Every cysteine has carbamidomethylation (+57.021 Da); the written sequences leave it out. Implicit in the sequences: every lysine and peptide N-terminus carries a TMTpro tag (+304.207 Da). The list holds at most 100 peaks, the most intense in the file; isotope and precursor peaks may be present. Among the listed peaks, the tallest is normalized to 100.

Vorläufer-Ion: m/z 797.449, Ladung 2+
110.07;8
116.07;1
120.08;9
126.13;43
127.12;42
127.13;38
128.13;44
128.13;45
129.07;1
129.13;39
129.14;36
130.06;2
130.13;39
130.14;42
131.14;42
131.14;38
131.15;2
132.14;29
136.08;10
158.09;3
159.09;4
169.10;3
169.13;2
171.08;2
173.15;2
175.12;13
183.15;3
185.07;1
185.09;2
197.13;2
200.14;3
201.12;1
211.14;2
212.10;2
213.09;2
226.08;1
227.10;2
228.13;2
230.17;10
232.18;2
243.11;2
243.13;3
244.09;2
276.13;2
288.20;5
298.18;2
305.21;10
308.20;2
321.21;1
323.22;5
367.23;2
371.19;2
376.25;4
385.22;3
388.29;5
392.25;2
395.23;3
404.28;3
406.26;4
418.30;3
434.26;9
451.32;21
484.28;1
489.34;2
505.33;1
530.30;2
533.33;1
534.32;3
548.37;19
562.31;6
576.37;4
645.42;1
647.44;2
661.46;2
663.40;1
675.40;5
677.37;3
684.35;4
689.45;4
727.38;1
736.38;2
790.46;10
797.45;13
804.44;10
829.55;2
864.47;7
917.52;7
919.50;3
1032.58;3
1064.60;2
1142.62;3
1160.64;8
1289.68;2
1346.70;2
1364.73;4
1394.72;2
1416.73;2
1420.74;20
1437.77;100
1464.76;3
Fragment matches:
- 175.12: y_1
- 288.20: y_2
- 530.30: y_4
- 677.37: y_5
- 790.46: y_6
- 919.50: y_7
- 1032.58: y_8
- 1160.64: y_9
- 434.26: b_1
- 562.31: b_2
- 675.40: b_3
- 804.44: b_4
- 917.52: b_5
- 1064.60: b_6
- 158.09: y_1-NH3
- 385.22: y_3-NH3
- 1289.68: b_8-NH3
- 406.26: a_1
- 534.32: a_2
- 797.45: prec++
- 371.19: QLE internal
- 484.28: QLEL internal
- 120.08: imm. F
- 305.21: tag ion
- 126.13: reporter ion
- 127.12: reporter ion
- 127.13: reporter ion
- 128.13: reporter ion
- 128.13: reporter ion
- 129.13: reporter ion
- 129.14: reporter ion
- 130.13: reporter ion
- 130.14: reporter ion
- 131.14: reporter ion
- 131.14: reporter ion
- 131.15: reporter ion
- 132.14: reporter ion
Plausible peptides:
1) EQLELFQNIR	0.99
PTMs: only the fixed ones | Molecular formula: C65[13C]7H117N17[15N]2O21 | Monoisotopic mass: 1592.8847 Da | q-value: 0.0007 | Species: Mus musculus | Neutral mass: 1592.883 Da

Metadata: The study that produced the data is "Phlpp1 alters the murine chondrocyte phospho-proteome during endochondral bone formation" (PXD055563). Source organism: Mus musculus. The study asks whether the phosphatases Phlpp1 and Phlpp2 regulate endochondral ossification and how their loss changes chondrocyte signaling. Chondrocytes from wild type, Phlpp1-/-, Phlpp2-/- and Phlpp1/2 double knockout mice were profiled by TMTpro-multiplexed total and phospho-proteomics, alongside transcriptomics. Recorded for this sample: material: chondrocytes; extract: total protein (unenriched); fraction: 04. Proteolysis was carried out with trypsin. Data were collected on Orbitrap Fusion Lumos.